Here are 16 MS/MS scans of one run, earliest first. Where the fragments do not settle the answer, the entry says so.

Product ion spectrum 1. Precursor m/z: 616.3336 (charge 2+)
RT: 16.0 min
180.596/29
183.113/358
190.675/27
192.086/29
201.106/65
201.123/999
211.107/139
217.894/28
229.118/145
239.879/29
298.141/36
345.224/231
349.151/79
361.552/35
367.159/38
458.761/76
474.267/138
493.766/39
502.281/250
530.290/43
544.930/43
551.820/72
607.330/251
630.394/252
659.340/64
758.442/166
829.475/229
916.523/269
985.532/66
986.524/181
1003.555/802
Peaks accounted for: -
Call: no reliable match

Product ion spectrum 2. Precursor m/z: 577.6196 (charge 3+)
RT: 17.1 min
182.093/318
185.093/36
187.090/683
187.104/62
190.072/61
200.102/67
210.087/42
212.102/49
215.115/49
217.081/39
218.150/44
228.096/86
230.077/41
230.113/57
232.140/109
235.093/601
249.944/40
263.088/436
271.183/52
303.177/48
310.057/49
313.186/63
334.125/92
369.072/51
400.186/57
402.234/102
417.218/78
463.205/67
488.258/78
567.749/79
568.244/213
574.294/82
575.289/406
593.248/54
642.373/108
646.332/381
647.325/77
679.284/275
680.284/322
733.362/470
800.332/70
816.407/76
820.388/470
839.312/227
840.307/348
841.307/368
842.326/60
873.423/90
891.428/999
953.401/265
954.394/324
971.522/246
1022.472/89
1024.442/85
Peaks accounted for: -
Call: none found
A peptide near this m/z would explain some peaks: MMASSASAANRG/2 at m/z 577.26, with 232.140 (y2) | 263.088 (b2) | 334.125 (b3) | 417.218 (y4) | 488.258 (y5) | 575.289 (y6) | 733.362 (y8) | 820.388 (y9) | 891.428 (y10) | 1022.472 (y11)

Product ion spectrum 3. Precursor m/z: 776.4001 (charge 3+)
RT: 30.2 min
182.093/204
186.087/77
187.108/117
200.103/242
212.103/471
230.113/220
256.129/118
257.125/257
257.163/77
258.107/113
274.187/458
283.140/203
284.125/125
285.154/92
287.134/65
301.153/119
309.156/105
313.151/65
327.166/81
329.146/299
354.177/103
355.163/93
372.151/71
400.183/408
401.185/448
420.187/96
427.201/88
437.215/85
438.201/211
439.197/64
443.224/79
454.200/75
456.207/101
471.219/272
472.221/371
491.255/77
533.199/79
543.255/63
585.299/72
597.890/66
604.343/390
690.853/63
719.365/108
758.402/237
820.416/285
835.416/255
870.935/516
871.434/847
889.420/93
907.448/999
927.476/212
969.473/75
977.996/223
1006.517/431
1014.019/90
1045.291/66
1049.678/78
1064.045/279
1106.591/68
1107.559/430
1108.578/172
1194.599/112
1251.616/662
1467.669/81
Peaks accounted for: -
Call: unassigned
A peptide near this m/z would explain some peaks: ASAAGSTVSTDLSASAR/2 at m/z 776.39, with 230.113 (b3) | 301.153 (b4) | 491.255 (y5) | 604.343 (y6) | 719.365 (y7) | 820.416 (y8) | 907.448 (y9) | 1006.517 (y10) | 1107.559 (y11) | 1194.599 (y12) | 1251.616 (y13)

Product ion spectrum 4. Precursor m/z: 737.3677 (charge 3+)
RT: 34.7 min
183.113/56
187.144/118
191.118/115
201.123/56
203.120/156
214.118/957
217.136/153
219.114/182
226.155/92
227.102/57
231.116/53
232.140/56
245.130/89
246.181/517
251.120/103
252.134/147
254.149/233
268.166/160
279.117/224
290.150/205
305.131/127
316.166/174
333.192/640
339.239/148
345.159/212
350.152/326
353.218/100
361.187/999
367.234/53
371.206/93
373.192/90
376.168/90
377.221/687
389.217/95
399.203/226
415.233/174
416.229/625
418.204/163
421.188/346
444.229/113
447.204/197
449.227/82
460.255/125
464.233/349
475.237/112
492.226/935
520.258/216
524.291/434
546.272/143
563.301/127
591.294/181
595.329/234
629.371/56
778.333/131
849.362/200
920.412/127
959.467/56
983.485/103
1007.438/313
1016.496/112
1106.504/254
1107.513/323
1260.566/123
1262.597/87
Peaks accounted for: 629.371 (y5) | 444.229 (y7 2+ +EE) | 1016.496 (y8 +E) | 983.485 (y16 2+) | 245.130 (b2 +LM) | 217.136 (a2)
Call: LMTEHRLSPEEEENLVQR, probability 50%

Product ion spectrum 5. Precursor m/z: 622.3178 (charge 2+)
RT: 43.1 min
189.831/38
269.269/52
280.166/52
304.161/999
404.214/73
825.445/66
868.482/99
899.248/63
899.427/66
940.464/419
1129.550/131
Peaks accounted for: -
Call: none found

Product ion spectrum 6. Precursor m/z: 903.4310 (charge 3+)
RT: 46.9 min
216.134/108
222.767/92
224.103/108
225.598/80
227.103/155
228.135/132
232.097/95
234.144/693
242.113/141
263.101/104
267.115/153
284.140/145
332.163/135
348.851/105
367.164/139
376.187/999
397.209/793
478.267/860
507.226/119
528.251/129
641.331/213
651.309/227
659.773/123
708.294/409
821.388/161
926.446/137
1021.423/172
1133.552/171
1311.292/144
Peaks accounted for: -
Call: not identified

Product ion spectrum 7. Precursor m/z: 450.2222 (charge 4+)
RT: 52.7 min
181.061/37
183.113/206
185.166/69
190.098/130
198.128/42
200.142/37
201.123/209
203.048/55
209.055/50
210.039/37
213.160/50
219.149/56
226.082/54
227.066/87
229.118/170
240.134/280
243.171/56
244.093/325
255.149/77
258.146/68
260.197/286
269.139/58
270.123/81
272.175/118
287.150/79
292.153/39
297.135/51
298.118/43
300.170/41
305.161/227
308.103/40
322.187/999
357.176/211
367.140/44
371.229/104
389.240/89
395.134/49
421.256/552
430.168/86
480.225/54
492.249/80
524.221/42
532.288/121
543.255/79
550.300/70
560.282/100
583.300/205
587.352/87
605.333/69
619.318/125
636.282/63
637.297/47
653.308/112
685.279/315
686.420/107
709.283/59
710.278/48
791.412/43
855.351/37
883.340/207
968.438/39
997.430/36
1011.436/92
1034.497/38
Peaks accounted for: -
Call: unknown

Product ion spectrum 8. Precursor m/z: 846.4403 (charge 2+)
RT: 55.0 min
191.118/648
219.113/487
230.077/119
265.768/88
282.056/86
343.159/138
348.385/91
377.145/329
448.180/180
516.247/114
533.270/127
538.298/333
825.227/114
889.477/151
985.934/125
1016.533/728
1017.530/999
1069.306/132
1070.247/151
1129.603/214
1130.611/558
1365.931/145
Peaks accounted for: -
Call: no confident match

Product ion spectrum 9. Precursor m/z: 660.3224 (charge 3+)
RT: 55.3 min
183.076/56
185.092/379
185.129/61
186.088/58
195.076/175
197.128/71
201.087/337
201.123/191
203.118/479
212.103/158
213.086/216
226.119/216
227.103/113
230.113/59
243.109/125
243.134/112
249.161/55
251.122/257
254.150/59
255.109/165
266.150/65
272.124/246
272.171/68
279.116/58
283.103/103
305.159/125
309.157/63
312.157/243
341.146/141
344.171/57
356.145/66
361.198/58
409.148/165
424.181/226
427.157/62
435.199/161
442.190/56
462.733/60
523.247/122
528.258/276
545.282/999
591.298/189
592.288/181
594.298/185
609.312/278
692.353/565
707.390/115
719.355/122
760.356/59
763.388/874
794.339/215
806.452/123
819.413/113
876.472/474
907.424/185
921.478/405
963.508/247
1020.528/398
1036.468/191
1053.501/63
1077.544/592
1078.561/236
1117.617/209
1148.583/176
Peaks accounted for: -
Call: no peptide assigned
A peptide near this m/z would explain some peaks: GNAGGSLAFPSWR/2 at m/z 660.33, with 243.109 (b3) | 361.198 (y2) | 545.282 (y4) | 692.353 (y5) | 763.388 (y6) | 876.472 (y7) | 963.508 (y8) | 1020.528 (y9) | 1077.544 (y10) | 1148.583 (y11)

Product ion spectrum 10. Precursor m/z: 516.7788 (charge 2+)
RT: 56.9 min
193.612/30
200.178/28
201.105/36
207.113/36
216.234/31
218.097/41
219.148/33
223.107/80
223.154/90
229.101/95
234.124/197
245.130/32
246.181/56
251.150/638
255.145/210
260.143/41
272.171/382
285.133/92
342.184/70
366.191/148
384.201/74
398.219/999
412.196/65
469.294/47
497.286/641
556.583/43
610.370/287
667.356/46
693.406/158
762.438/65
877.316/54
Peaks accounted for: -
Call: no peptide assigned

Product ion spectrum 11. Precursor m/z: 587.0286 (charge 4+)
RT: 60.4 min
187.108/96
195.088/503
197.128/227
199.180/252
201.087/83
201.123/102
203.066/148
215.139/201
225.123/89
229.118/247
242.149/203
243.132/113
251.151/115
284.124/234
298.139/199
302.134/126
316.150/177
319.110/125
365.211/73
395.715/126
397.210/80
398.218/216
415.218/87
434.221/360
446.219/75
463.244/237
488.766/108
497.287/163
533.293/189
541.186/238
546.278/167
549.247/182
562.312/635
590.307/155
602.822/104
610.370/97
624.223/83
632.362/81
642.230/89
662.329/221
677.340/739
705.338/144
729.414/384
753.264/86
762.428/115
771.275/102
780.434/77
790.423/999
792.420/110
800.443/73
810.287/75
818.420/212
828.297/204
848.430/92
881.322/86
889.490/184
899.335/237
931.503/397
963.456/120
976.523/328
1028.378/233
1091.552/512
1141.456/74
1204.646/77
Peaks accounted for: -
Call: no peptide assigned
A peptide near this m/z would explain some peaks: IHFVLTSYAPVVSAEK/3 at m/z 587.66, with 251.151 (b2) | 398.218 (b3) | 497.287 (b4) | 533.293 (y5) | 610.370 (b5) | 632.362 (y6) | 729.414 (y7)

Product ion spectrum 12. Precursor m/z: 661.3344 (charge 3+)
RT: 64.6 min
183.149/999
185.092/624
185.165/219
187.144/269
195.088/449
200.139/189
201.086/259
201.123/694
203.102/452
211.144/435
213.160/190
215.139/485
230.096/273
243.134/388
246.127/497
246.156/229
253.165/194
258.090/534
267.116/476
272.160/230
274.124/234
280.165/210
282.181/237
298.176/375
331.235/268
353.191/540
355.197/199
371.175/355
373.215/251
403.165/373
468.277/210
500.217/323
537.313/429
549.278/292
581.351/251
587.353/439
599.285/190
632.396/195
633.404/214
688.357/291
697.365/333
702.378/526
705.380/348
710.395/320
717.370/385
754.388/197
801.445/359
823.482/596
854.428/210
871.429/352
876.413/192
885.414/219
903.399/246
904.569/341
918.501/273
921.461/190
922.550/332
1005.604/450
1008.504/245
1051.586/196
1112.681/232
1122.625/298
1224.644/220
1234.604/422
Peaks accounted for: -
Call: unassigned

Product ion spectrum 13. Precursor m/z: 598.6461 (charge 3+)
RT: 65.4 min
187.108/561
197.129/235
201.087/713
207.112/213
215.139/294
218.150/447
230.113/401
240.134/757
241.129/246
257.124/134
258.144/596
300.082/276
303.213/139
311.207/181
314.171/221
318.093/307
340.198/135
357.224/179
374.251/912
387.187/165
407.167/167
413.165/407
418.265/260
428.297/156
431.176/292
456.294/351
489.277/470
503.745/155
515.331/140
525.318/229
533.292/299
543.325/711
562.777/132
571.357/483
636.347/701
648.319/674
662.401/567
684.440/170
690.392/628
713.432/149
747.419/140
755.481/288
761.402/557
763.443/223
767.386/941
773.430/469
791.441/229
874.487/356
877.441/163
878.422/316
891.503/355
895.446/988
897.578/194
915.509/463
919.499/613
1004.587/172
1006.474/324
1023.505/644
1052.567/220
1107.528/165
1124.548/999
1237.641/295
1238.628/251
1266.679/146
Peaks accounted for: -
Call: none found

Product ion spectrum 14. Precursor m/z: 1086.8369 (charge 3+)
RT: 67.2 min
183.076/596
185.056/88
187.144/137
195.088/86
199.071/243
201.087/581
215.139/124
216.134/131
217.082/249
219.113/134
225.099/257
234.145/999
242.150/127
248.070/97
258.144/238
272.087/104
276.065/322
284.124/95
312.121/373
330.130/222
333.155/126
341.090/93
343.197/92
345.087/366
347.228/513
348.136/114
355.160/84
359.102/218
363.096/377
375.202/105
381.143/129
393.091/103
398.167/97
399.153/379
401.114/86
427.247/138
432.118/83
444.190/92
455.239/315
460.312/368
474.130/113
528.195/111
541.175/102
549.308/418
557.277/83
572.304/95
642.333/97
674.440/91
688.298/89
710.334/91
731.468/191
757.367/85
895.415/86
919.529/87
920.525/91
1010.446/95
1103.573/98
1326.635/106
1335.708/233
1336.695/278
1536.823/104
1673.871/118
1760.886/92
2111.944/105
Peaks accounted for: -
Call: not identified

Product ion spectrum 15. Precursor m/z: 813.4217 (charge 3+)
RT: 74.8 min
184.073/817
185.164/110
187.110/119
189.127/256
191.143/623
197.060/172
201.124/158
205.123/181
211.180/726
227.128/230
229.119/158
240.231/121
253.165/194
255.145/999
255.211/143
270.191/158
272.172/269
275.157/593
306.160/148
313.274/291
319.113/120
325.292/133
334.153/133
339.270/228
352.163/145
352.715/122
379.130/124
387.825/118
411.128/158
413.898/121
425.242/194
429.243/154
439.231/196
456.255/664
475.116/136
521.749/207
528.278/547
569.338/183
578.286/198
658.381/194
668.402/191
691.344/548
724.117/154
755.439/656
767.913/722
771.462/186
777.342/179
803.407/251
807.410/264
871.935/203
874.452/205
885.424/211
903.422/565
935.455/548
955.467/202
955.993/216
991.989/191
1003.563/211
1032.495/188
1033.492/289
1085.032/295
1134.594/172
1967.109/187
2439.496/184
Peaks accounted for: -
Call: unassigned

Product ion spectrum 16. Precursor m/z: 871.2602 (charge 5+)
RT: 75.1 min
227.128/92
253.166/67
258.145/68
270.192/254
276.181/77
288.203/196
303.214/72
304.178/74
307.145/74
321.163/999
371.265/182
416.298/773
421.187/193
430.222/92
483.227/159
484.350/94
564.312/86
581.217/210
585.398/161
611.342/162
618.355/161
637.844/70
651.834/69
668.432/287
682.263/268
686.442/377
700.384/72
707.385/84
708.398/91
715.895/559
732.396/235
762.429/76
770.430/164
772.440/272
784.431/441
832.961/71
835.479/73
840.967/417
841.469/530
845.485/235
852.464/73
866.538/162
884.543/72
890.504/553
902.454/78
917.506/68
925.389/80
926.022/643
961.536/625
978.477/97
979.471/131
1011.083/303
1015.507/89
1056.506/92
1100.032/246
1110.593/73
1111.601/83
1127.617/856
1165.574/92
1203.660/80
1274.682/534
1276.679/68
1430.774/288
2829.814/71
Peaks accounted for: -
Call: no confident match

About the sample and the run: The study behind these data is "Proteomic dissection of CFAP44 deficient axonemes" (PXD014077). The sample was prepared from Leishmania mexicana MHOM/GT/2001/U1103. Experimental condition: strain: MHOM/GT/2001/U1103 Cas9 T7; material: flagellar skeletons (axonemes) of promastigotes; genotype: parental (Cas9 T7); extract: detergent- and salt-insoluble flagellar skeleton fraction. The proteins were cleaved with trypsin. Run on Q Exactive, fragmented with HCD.